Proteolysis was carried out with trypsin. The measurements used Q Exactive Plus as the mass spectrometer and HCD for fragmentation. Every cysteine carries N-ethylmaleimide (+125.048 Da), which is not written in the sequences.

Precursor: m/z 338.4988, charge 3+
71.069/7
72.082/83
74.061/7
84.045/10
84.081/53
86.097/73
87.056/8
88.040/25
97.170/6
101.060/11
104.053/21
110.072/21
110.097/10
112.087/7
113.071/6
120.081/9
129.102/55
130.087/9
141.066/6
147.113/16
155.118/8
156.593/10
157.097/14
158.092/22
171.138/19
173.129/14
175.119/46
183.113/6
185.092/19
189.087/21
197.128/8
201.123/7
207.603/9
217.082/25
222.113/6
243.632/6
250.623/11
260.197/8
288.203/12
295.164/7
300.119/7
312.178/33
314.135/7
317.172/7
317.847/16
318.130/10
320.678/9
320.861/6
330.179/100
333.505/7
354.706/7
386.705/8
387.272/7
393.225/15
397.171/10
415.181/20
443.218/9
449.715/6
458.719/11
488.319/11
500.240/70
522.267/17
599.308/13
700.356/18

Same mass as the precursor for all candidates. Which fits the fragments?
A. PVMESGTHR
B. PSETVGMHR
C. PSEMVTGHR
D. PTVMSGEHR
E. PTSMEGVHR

Chosen: B (PSETVGMHR). b and y ions matched to peaks: 5 for A, 13 for B, 7 for C, 4 for D and 4 for E.

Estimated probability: 99%
Labelled peaks:
175.119 → y1+
312.178 → y2+
156.593 → y2++
443.218 → y3+
222.113 → y3++
500.240 → y4+
250.623 → y4++
599.308 → y5+
700.356 → y6+
458.719 → y8++
185.092 → b2+
314.135 → b3+
415.181 → b4+
158.092 → y1-NH3+
449.715 → y8-H2O++
397.171 → b4-H2O+
157.097 → a2+
300.119 → internal SET-H2O
318.130 → internal SET
72.082 → Imm-V
74.061 → Imm-T
84.045 → Imm-E-H2O
104.053 → Imm-M
110.072 → Imm-H
112.087 → Imm-R-NH3